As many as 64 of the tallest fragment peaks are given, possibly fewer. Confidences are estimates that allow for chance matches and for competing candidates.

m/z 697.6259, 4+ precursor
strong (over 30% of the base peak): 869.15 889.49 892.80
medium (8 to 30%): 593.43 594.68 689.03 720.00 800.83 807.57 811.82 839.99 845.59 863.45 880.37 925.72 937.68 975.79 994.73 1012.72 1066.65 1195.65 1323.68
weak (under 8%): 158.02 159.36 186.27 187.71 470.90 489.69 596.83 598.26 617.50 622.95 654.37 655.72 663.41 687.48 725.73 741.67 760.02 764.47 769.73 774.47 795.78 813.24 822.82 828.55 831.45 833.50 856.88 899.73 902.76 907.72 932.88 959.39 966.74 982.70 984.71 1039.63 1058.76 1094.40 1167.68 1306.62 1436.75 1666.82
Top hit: LAALERALSSPGGQLQEEHLAQALER
Estimated probability: 99%
Elemental formula: C119H199N37O40
Calculated monoisotopic mass: 2786.4675 Da
Explained intensity: 34%
Bond coverage: 16 of 25
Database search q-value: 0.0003
From protein: ProSAAS (PCSK1N, A0A6J0VAV9)
Species: Pogona vitticeps
Measured neutral mass: 2786.474 Da
Peak labels:
ion	m/z
y(15)^2+	839.99
b(10)	1012.72
y(22)^3+	807.57
y(8)	937.68
y(14)^2+	811.82
y(10)	1195.65
y(18)^2+	975.79
b(19)^2+ or b(10)-18	994.73
y(11)	1323.68
y(16)-17^2+	880.37
y(7)	800.83
b(9)	925.72
y(9)	1066.65
a(10)	984.71
y(6)	687.48
b(7)	725.73
b(6)	654.37
y(12)	1436.75
b(9)-18	907.72
y(21)^3+	764.47
y(18)-18^2+	966.74
y(20)-18^2+	1058.76

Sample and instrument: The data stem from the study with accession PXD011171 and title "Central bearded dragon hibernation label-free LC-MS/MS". The sample is from Pogona vitticeps. The study profiles transcriptome and proteome changes across the hibernation season in a reptile, the central bearded dragon. Brain, heart and skeletal muscle were taken from three male animals per time point; proteomics compared late hibernation with 2 months post-arousal using label-free quantification. enzyme=trypsin. Analysis was carried out on Orbitrap Fusion Lumos. Fragment tolerance: 0.5 m/z.